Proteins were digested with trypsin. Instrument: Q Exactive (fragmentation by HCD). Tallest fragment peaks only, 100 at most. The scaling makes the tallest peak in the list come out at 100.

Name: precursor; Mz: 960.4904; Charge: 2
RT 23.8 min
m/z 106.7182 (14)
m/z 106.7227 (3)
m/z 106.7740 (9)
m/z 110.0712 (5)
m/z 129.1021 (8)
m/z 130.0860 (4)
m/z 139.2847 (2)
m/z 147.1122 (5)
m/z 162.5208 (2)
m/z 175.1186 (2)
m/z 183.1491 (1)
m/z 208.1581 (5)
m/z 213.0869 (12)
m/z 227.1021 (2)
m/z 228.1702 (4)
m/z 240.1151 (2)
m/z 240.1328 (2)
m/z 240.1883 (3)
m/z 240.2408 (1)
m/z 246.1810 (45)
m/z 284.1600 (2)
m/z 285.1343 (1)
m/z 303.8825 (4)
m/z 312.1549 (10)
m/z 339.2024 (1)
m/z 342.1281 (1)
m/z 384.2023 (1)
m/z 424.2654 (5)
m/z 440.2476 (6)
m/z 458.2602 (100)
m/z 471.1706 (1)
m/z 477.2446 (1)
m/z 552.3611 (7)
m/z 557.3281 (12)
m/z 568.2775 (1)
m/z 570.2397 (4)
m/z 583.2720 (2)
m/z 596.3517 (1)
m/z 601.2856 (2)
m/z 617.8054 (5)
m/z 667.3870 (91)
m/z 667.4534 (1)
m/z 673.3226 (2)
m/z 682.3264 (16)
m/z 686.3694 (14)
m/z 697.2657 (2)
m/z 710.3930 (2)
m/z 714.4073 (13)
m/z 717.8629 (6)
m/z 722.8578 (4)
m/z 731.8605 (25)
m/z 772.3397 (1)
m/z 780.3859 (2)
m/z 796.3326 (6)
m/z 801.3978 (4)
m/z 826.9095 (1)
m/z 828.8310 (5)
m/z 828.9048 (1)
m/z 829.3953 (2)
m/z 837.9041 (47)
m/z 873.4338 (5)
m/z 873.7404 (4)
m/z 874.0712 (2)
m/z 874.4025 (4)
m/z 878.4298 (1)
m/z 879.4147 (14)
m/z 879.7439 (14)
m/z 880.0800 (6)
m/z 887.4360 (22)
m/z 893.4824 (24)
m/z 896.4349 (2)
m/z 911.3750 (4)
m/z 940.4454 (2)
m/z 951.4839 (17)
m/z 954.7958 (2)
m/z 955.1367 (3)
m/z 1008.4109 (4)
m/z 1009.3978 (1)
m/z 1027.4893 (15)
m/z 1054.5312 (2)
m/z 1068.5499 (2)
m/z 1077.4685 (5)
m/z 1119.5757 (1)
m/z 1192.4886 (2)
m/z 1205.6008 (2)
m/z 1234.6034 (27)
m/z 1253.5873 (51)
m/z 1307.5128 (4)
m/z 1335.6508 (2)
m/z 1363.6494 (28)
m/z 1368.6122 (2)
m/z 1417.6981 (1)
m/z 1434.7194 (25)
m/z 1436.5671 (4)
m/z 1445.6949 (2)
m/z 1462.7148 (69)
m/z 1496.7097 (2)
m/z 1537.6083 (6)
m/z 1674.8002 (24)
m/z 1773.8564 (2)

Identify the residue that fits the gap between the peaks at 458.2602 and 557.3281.
They sit 99.0679 apart, and that matches valine (V) (residue mass 99.0684).

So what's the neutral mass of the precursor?
1918.966 Da, found by subtracting 1.00728 from the m/z and multiplying the difference by 2.

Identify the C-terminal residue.
K (lysine).

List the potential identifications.
GPLRKDPEPEDEVPDVK, probability 0.99

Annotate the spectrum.
y1-H2O	129.10
y1-NH3	130.09
y1	147.11
internal DP	213.09
internal PE	227.10
y2-H2O	228.17
y2	246.18
internal VPD	312.15
internal DPE	342.13
b4	424.27
y4-H2O	440.25
y4	458.26
internal EPED	471.17
b5	552.36
y5	557.33
internal PEDEV	570.24
b11++	617.81
b6	667.39
b12-H2O++	673.32
b12++	682.33
y6	686.37
internal PEPEDE	697.27
b13-H2O++	722.86
b13++	731.86
b14++	780.39
y7	801.40
y14++	826.91
b15++	837.90
b16-H2O++	878.43
b16++	887.44
b8	893.48
precursor-H2O++	951.48
y9	1027.49
b10	1119.58
b11	1234.60
y11	1253.59
a12	1335.65
b12	1363.65
y12	1368.61
a13	1434.72
b13-NH3	1445.69
b13	1462.71
y13	1496.71
b15	1674.80
b16	1773.86

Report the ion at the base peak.
It is y4 at m/z 458.2602: the last 4 residues (PDVK), charge 1+.

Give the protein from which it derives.
Small ribosomal subunit protein uS5m (MRPS5, P82675), residues 389 to 405.

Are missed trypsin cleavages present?
The enzyme failed to cut after R4 and K5, giving a count of 2.